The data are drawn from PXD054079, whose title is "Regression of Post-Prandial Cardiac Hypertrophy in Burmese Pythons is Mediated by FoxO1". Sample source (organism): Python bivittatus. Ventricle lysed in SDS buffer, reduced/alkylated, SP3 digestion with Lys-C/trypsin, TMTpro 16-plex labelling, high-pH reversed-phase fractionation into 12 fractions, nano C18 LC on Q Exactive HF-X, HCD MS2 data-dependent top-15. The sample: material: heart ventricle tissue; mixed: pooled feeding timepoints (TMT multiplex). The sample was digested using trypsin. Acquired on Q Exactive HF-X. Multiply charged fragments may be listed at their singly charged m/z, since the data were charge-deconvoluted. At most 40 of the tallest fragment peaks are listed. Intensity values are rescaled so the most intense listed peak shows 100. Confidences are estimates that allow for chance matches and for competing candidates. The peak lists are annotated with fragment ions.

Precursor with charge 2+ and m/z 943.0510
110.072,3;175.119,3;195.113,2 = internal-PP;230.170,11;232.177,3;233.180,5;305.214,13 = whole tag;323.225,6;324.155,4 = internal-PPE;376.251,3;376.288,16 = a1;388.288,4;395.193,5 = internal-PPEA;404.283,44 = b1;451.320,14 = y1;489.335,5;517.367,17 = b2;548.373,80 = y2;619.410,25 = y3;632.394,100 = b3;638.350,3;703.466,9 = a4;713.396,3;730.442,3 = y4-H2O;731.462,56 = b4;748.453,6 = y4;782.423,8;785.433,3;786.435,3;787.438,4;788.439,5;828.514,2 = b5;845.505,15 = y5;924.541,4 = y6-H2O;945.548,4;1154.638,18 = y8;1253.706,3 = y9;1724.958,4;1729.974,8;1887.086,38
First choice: (tmtpro)-VIDVPDPPEAPK(tmtpro), 0.99
Elemental formula: C74[13C]14H143N15[15N]4O25
Monoisotopic mass: 1884.0854 Da
Precursor error: +1.1 ppm
Cleavages seen: 10 of 11
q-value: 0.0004
Protein's organism: Python bivittatus